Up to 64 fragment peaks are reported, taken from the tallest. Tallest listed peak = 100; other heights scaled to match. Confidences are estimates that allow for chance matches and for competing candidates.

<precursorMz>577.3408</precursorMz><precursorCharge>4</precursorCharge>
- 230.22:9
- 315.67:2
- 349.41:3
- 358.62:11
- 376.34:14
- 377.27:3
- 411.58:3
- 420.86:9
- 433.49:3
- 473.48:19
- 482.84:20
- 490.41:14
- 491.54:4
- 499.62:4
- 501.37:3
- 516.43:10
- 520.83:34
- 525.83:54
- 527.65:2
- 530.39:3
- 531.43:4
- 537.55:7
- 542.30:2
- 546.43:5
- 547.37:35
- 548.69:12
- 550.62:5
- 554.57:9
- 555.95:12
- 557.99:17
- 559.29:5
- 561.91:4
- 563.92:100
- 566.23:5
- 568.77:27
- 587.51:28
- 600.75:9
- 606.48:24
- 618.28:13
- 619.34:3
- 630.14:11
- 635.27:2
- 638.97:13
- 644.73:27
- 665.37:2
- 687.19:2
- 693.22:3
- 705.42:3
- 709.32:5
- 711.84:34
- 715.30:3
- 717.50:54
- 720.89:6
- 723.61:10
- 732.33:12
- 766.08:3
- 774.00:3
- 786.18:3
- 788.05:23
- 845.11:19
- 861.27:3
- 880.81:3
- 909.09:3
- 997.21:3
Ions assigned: y1 (376.34), y2 (490.41), y3 (547.37), y4 (618.28), y5 (732.33), b1 (587.51), b3^2 (537.55), b5^2 (723.61), b5^3 (482.84), b6^2 (788.05), b6^3 (525.83), b7^2 (845.11), b7^3 (563.92), b9^2 (909.09), b9^3 (606.48), b10^3 (644.73), y3-17 (530.39), y1 13C (377.27), y2 13C (491.54), y4 13C (619.34)
Ranked matches:
1. [TMT6plex]-K[TMT6plex]K[TMT6plex]EWWENAGNK[TMT6plex] (confident)
PTMs: a TMT 6/10/11-plex tag on the N-terminus, a TMT 6/10/11-plex tag on K1, a TMT 6/10/11-plex tag on K2 and a TMT 6/10/11-plex tag on K11
Formula: C95[13C]16H172N22[15N]4O26
Calculated mass: 2305.3354 Da
Mass error: -0.6 ppm
Explained intensity: 52%
Bonds covered: 8 of 10
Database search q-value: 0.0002
Protein match: Brefeldin A-inhibited guanine nucleotide-exchange protein 3 (ARFGEF3, Q5TH69)
Residues: 2002-2012
Taxon: Homo sapiens
Precursor neutral mass: 2305.334 Da
Residues whose order the peaks leave open: K2-E3

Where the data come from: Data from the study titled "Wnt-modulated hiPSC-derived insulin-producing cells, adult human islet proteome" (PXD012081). Species sampled: Homo sapiens. Experimental condition: run type: fraction series; material: hiPSC-derived pancreatic endocrine cells and adult pancreatic islets (mixed in TMT pool); extract: basic pH reversed-phase peptide fraction. Protein cleavage by trypsin. Instrument: Orbitrap Fusion; fragmentation: CID. MS2 resolution: low (0.5 m/z tolerance).